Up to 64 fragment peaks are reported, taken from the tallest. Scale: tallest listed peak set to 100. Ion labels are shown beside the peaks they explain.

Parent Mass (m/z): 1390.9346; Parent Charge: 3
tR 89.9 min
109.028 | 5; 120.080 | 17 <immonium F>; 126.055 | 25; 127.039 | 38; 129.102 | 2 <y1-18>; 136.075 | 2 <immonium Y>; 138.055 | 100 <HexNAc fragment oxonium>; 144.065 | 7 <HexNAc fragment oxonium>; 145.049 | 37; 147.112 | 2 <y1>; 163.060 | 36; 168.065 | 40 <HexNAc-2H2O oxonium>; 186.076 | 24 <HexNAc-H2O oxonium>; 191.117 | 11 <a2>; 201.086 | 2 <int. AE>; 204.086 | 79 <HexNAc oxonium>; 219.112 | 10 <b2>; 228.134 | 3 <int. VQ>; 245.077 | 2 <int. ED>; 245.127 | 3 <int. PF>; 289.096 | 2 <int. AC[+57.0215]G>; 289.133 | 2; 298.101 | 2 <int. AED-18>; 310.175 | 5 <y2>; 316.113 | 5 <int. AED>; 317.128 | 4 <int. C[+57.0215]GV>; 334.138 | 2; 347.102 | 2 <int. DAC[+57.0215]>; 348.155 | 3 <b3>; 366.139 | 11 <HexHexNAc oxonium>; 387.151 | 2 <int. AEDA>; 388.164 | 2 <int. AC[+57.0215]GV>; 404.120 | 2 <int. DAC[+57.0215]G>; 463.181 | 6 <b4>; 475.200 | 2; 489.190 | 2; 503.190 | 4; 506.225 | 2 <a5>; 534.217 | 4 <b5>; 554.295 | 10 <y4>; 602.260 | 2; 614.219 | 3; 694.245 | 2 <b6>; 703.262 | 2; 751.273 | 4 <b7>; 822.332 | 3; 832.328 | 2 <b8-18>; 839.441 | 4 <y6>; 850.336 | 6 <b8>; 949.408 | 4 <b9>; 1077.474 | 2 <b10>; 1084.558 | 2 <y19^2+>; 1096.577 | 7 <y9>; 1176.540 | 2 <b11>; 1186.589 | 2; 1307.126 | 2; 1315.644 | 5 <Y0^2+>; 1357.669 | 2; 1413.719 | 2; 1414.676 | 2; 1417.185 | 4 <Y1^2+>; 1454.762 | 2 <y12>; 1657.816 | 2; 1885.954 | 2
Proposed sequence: FAEDAC[+57.0215]GVVQVMLN[+1540.5285]GSLREPFYK
How sure: 90%
Mods: carbamidomethylation on C6 and an N-glycan of composition HexNAc2Hex7 on N14; Mass error: -3.2 ppm; Order taken from the database: F1-A2, M12-N14, G15-L17, R18-E19, P20-F21

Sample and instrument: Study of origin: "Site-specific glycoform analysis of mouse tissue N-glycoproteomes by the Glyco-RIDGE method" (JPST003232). Sample: Mus musculus. Conditions of this sample: material: spleen. The proteins were cleaved with trypsin. Acquired on LTQ Orbitrap Velos.